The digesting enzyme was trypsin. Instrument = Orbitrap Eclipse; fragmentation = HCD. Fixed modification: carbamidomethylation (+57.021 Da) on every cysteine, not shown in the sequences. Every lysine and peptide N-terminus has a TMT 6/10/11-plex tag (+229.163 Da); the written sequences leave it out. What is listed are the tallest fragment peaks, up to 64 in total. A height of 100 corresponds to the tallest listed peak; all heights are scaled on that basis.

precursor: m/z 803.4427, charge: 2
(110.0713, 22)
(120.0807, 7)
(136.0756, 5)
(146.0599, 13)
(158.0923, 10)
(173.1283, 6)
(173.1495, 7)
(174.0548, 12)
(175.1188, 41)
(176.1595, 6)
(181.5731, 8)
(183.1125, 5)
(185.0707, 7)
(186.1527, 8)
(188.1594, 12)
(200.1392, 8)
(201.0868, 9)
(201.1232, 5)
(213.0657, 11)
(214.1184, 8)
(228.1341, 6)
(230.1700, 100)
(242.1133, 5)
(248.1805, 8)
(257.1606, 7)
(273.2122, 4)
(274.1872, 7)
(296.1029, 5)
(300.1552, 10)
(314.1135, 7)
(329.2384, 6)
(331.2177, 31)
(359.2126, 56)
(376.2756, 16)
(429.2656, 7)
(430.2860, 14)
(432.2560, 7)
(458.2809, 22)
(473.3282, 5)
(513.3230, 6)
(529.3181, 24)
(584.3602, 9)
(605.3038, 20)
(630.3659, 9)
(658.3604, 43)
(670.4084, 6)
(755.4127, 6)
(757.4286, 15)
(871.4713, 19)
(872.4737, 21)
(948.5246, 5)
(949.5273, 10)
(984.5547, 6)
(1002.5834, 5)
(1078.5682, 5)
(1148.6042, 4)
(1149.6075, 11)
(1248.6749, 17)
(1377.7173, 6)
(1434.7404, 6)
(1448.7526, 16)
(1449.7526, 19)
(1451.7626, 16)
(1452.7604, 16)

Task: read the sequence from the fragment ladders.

The precursor appears at m/z 803.4427 with charge 2+; its neutral mass is 1604.871 Da.

Series: y; read from: C-terminus; start: water plus a proton (19.018):
y1 175.1188: +156.1010 = R
y2 274.1872: +99.0684 = V
y4 432.2560: +158.0688 = a gap that may be A + S, or G + T (this step gives no order)
y? 948.5246: +516.2686 = a gap (residues unknown)
y? 1148.6042: +200.0796 = a gap that may be A + E (this step gives no order)
MH+ minus the last y ion: 457.27 = a gap that may be D + L/I, or E + V, or M + P, after taking off the terminal +229.16 (this step gives no order)

b series, reading in from the N-terminus, initial value a proton (1.007):
b1 359.2126: +358.2053 = E with the terminal +229.16
b2 458.2809: +99.0683 = V
b3 529.3181: +71.0372 = A
b4 658.3604: +129.0423 = E
b5 757.4286: +99.0682 = V
b6 871.4713: +114.0427 = N
b7 984.5547: +113.0834 = L/I

b 984.5547 plus y 432.2560 differs from the neutral mass plus two protons by 190.07 = W(+3.99)

These singly charged ions give only part of the sequence: EVAEVNLW[Trp->Kynurenin]<158.0688>VR. L = Leu or Ile.

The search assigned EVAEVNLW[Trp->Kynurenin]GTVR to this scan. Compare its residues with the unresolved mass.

158.0688 = GT (calculated 158.069)
The whole peptide comes to 1604.873 Da, against 1604.871 measured.

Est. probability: 90%
Annotation:
y1-NH3: 158.0923
y1: 175.1188
intact tag: 230.1700
y2-NH3: 257.1606
y2: 274.1872
internal VAE: 300.1552
a1: 331.2177
b1: 359.2126
a2: 430.2860
y4: 432.2560
b2: 458.2809
b3: 529.3181
y5-NH3: 605.3038
a4: 630.3659
b4: 658.3604
b5: 757.4286
b6: 871.4713
y8: 948.5246
b7: 984.5547
y10: 1148.6042